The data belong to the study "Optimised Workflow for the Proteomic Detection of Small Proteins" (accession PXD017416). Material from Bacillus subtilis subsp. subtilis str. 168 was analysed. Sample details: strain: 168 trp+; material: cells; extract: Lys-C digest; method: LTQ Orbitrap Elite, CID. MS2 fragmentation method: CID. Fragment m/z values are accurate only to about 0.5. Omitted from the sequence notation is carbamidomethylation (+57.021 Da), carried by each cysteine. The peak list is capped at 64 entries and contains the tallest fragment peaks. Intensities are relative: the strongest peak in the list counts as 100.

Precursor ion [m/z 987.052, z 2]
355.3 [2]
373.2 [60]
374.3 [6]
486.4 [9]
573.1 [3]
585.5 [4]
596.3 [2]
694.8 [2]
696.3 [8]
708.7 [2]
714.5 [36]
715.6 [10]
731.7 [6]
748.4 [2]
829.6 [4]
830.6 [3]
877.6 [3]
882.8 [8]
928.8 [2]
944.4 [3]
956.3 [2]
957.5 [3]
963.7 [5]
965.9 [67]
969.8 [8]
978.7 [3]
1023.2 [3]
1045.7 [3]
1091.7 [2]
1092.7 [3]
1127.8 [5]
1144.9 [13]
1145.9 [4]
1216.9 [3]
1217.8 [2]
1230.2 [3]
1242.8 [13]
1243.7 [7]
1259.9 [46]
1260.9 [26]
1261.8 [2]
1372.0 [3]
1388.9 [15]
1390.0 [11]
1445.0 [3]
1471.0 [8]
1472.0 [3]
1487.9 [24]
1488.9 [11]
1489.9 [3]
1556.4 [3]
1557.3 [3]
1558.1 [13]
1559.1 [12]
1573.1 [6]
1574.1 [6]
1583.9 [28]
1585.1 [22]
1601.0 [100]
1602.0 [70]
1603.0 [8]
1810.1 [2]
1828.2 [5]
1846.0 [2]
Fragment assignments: 1601.0 (b13) | 1602.0 (b13 13C) | 373.2 (y3) | 1259.9 (b10) | 714.5 (y6) | 1583.9 (b13-17) | 1260.9 (b10 13C) | 1487.9 (b12) | 1585.1 (b13-17 13C) | 1388.9 (b11) | 1144.9 (b9) | 1242.8 (b10-17) | 1488.9 (b12 13C) | 1390.0 (b11 13C) | 715.6 (y6 13C) | 486.4 (y4) | 882.8 (b7) | 1471.0 (b12-17) | 1243.7 (b10-17 13C) | 374.3 (y3 13C) | 731.7 (y12^2) | 1127.8 (b9-17) | 829.6 (y7) | 1145.9 (b9 13C) | 1045.7 (b8) | 1472.0 (b12-17 13C) | 1091.7 (y9) | 1810.1 (b15-17)
Ranking:
#1 (carb)-LILETIRYVDEVIPEK, 0.80
Observed mass: 1972.089 Da